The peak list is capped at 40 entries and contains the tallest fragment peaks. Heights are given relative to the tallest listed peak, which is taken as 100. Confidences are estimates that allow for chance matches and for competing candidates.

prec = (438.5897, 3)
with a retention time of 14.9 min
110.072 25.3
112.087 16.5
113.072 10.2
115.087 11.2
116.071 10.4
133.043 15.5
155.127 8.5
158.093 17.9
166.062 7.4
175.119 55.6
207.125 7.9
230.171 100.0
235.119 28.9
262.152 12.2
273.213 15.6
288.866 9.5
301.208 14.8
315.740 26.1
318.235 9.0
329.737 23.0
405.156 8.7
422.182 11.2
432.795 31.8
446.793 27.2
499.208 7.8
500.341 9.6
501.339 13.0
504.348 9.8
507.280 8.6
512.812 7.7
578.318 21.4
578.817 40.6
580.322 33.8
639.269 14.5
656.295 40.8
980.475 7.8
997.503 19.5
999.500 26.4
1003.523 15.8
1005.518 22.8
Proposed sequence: (+229.16)-AK(+229.16)PHC(+57.02)SR
ID confidence: 99%
Mods: a TMT 6/10/11-plex tag on the N-terminus, a TMT 6/10/11-plex tag on K2 and carbamidomethylation on C5 | Formula: C50[13C]8H98N16[15N]2O14S | Calculated mass: 1312.7440 Da | Share of listed intensity explained: 51% | Backbone bonds with an ion: 5 of 6 | Organism: Mus musculus | Neutral mass: 1312.747 Da
Peak annotations:
110.072  imm(H)
112.087  imm(R-NH3)
133.043  imm(C(cam))
158.093  y1-NH3
175.119  y1
230.171  tag ion
262.152  y2
273.213  a1
301.208  b1
329.737  b2²⁺
405.156  y3-NH3
422.182  y3
446.793  b4²⁺
507.280  y6²⁺
639.269  y5-NH3
656.295  y5

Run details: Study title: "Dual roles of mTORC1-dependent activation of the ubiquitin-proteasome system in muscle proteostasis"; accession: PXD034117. Organism(s): Mus musculus. Sample details: material: skeletal muscle. Digestion protease: trypsin. Note that the instrument was Q Exactive HF.